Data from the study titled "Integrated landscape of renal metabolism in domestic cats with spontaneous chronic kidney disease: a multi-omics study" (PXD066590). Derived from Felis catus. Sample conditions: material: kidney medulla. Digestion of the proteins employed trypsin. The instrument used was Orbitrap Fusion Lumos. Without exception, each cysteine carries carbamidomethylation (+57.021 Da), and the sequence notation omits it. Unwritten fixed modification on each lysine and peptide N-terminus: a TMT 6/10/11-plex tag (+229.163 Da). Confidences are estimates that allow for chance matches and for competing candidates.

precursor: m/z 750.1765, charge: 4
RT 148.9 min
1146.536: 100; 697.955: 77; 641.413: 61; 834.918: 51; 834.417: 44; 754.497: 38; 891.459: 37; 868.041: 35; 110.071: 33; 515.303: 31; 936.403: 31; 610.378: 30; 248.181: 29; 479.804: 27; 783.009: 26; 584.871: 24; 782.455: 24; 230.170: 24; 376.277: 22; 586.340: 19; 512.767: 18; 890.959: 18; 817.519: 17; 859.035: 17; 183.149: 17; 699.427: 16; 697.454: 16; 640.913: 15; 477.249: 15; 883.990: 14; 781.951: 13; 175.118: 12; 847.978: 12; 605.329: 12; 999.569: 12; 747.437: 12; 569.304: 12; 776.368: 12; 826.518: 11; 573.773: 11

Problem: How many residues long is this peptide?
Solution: A total of 22 residues.

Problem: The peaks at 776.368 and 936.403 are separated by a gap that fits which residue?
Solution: The separation is 160.035, consistent with cysteine (C) with carbamidomethylation at residue mass 160.031.

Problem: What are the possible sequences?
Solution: EEIKPILLLGSTVPLCSAQWER (99%)

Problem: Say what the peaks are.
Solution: 175.118 = y(1) | 230.170 = cleaved tag | 479.804 = b(4)++ | 573.773 = y(9)++ | 584.871 = b(6)++ | 641.413 = b(7)++ | 697.955 = b(8)++ | 754.497 = b(9)++ | 776.368 = y(6) | 783.009 = b(10)++ | 817.519 = b(11)-H2O++ | 826.518 = b(11)++ | 868.041 = b(12)-H2O++ | 936.403 = y(7) | 1146.536 = y(9)